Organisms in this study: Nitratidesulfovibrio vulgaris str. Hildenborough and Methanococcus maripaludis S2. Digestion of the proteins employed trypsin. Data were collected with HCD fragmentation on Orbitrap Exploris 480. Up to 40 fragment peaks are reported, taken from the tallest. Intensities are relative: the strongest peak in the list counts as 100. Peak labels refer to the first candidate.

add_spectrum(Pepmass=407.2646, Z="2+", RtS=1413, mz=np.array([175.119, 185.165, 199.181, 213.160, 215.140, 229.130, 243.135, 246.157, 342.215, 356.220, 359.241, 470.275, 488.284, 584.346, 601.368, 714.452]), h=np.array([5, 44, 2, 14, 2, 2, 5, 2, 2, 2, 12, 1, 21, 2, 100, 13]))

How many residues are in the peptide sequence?
It contains 7 residues.

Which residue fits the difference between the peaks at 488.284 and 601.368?
The gap equals 113.084 and corresponds to leucine or isoleucine (L/I), which has a residue mass of 113.084.

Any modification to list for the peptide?
No modifications to list.

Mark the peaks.
175.119,y1+
246.157,y2+
359.241,y3+
488.284,y4+
601.368,y5+
714.452,y6+
213.160,b2+
229.130,y2-NH3+
342.215,y3-NH3+
470.275,y4-H2O+
584.346,y5-NH3+
185.165,a2+
215.140,LE-CO internal
243.135,LE internal
356.220,ILE internal

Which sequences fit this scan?
VILEIAR (99%)

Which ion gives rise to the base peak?
The peak at m/z 601.368 comes from y5+, that is, the last 5 residues (LEIAR), charge 1+.